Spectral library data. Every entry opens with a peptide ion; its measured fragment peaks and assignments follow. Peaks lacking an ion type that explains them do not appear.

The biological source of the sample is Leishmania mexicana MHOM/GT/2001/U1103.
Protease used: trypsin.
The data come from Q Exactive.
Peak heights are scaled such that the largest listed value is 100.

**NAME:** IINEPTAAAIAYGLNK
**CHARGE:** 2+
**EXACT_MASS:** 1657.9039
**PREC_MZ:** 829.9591
129.102 : 11 y1-H2O; 136.076 : 10 imm Y; 171.112 : 6 GL internal; 181.098 : 5 PT-H2O internal; 199.108 : 6 PT internal
199.181 : 100 a2; 216.098 : 25 NE-CO internal; 226.083 : 34 NE-H2O internal; 227.176 : 61 b2; 228.135 : 17 IN internal
244.093 : 44 NE internal; 244.130 : 5 y2-NH3; 252.133 : 9 PTA-H2O internal; 261.156 : 25 y2; 270.145 : 12 PTA internal
341.182 : 13 PTAA internal; 341.218 : 53 b3; 357.175 : 16 INE internal; 412.219 : 32 PTAAA internal; 431.261 : 36 y4
470.261 : 6 b4; 525.302 : 16 PTAAAI internal; 594.323 : 47 y5; 665.363 : 64 y6; 778.450 : 25 y7
849.483 : 28 y8; 920.520 : 28 y9; 991.562 : 17 y10; 1092.609 : 14 y11; 1172.640 : 3 y12-NH3
1189.659 : 84 y12; 1432.745 : 11 y14
P(correct): 0.99

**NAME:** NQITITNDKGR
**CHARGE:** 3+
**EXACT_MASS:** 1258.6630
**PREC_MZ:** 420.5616
88.040 : 7 imm D; 101.072 : 5 imm Q; 175.119 : 11 y1; 187.144 : 95 IT-CO internal; 197.129 : 13 IT-H2O internal
215.139 : 31 IT internal; 226.082 : 22 b2-NH3; 232.140 : 17 y2; 243.109 : 29 b2; 295.156 : 7 y5++
345.680 : 47 y6++; 360.236 : 37 y3; 402.221 : 23 y7++; 443.742 : 6 y8-H2O++; 444.236 : 4 y8-NH3++
452.746 : 31 y8++; 475.263 : 15 y4; 572.273 : 4 y5-NH3; 589.306 : 28 y5; 673.332 : 10 y6-NH3
690.353 : 100 y6; 803.436 : 20 y7; 904.483 : 14 y8
P(correct): 0.99